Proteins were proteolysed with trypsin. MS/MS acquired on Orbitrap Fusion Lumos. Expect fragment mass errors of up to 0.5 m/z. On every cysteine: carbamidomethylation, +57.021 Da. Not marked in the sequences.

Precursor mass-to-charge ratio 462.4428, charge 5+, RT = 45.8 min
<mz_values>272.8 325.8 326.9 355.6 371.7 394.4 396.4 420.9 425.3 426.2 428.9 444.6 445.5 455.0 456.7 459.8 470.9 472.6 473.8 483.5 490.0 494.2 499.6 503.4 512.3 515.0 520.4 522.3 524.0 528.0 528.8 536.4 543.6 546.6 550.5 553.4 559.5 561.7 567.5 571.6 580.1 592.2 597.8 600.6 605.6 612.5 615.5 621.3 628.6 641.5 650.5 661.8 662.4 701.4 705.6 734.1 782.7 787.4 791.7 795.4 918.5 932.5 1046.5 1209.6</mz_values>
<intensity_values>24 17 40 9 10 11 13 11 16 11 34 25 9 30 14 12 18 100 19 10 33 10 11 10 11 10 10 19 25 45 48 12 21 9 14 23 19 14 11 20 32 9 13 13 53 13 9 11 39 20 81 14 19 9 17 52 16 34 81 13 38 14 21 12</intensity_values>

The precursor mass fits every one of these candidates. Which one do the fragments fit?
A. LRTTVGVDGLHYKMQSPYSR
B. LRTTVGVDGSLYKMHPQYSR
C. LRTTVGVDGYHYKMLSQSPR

(B)
The b and y ions that match come to 15 for A, 27 for B and 16 for C.

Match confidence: 99%
Peak identities: 325.8 (y5++), 394.4 (y6++), 425.3 (y3), 472.6 (b4), 473.8 (b4 iso1), 490.0 (y12+++), 494.2 (b10++), 524.0 (y8++), 536.4 (y4-NH3), 550.5 (b11++), 553.4 (y4), 571.6 (b5), 605.6 (y9++), 628.6 (b6), 650.5 (y5), 705.6 (y11++), 734.1 (y12++), 787.4 (y6), 791.7 (y13++), 918.5 (y7), 1046.5 (y8), 1209.6 (y9)